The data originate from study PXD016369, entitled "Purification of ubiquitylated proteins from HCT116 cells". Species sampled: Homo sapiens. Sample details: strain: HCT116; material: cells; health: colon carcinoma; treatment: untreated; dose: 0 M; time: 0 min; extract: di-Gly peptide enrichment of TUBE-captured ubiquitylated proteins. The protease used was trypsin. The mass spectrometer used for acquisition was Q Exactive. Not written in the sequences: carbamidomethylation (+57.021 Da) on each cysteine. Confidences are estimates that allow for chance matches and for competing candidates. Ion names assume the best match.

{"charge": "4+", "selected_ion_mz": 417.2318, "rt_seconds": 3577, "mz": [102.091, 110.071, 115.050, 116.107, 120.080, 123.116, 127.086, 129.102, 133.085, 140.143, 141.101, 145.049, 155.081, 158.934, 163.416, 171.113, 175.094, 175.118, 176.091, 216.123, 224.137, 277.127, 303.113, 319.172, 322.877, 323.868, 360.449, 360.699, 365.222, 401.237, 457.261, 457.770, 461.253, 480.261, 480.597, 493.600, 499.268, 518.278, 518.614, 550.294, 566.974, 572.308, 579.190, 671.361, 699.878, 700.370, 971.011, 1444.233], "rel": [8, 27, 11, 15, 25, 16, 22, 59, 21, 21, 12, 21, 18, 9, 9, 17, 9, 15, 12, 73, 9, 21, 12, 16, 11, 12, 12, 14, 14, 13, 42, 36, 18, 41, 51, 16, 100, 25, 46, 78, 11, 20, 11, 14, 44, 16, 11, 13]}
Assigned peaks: 175.12 = y1 +R, 319.17 = y3 +GS, 457.26 = y8++, 550.29 = y10++ +GE, 671.36 = y11++ +K[+114.0429], 699.88 = y12++ +G, 499.27 = y13+++ +P, 518.28 = y14+++ +G, 171.11 = b2 +LG, 518.61 = y14+++ iso1
Best candidate: LGPGK[+114.0429]GEVRPELGSR, probability 99%
Modifications: a diglycine remnant of ubiquitin on K5
Elemental formula: C70H120N24O23
Calculated mass: 1664.8958 Da
Explained intensity: 35%
Bonds covered: 8 of 14
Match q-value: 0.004
Protein match: Multifunctional protein CAD (CAD, P27708)
Location: 1653-1667
Measured neutral mass: 1664.898 Da
Residues the ladder does not order: G6-E7, V8-L12, G13-S14